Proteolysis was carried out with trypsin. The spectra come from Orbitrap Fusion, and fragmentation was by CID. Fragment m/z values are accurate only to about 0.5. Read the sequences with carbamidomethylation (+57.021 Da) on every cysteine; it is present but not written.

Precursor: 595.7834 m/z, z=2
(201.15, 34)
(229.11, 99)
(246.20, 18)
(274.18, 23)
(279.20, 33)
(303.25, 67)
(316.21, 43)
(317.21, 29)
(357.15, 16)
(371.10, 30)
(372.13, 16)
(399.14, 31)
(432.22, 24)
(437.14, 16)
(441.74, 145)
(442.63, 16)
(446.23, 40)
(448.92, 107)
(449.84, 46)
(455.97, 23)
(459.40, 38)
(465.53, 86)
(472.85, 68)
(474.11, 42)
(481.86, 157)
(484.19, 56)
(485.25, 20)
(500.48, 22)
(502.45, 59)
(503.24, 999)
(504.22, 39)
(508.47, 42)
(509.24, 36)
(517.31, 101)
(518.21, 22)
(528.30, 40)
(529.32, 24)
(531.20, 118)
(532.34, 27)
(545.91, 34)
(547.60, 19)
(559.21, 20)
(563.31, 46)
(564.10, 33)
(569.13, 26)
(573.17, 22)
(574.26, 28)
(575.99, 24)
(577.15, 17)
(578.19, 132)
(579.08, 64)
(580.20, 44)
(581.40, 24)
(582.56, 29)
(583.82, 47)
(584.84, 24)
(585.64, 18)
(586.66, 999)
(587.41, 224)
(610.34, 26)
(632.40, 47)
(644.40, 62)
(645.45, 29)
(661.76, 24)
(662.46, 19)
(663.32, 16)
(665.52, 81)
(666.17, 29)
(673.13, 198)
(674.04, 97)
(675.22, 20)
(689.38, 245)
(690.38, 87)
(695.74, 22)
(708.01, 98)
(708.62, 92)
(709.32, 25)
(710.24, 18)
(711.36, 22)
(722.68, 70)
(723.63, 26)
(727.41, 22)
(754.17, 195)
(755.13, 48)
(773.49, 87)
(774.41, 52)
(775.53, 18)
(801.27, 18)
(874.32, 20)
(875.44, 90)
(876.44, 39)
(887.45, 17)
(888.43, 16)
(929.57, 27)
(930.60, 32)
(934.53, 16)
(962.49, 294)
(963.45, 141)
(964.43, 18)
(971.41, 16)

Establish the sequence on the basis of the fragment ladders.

The precursor ion (m/z 595.7834, charge 2+) has a neutral mass of 1189.552 Da.

Reading the y ions from the C-terminus, with water plus a proton (19.018) as the start:
y2 246.20: +227.18 = a gap that may be A + R, or K/Q + V, or L/I + N (this step gives no order)
y4 446.23: +200.03 = a gap that may be A + E, or L/I + S, or T + V (this step gives no order)
y5 517.31: +71.08 = A
y6 632.40: +115.09 = D
y7 689.38: +56.98 = G
y8 875.44: +186.06 = W
y9 962.49: +87.05 = S
Taking the last y ion from MH+ leaves 228.07 = a gap that may be D + L/I, or E + V, or M + P, or N + N (this step gives no order)

b-ion series, N-terminus onward, starting at 1.007 (a proton):
b2 229.11: +228.10 = a gap that may be D + L/I, or E + V, or M + P, or N + N (this step gives no order)
b3 316.21: +87.10 = S
b5 559.21: +243.00 = a gap that may be D + K/Q, or E + N, or G + W, or R + S (this step gives no order)
b ion 874.32: +315.11 = a gap that may be E + W (this step gives no order)
From the last b ion up to MH+ less water: 298.23 = a gap (residues unknown)

From b 874.32, y 446.23 and the neutral mass: 128.98 = E
From b 874.32, y 246.20 and the neutral mass: 71.05 = A

Combined: [gap 228.10]SWGDAEA[gap 227.18]. These steps give only the mass of each gap.

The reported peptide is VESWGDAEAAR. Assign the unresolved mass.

228.10 = VE (calculated 228.111)
227.18 = AR (calculated 227.138)
Peptide mass: 1189.536 Da (calculated).

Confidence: 99%
Identified fragments:
- prec-H2O^2, 586.66
- y9, 962.49
- y7, 689.38
- y9^2, 481.86
- y9 isotope, 963.45
- y5, 517.31
- b2, 229.11
- y8, 875.44
- y7 isotope, 690.38
- b4-H2O, 484.19
- y6, 632.40
- b3, 316.21
- y4, 446.23
- y8 isotope, 876.44
- a2, 201.15
- y5 isotope, 518.21
- b7-H2O, 727.41
- b8, 874.32
- b5, 559.21
- y2, 246.20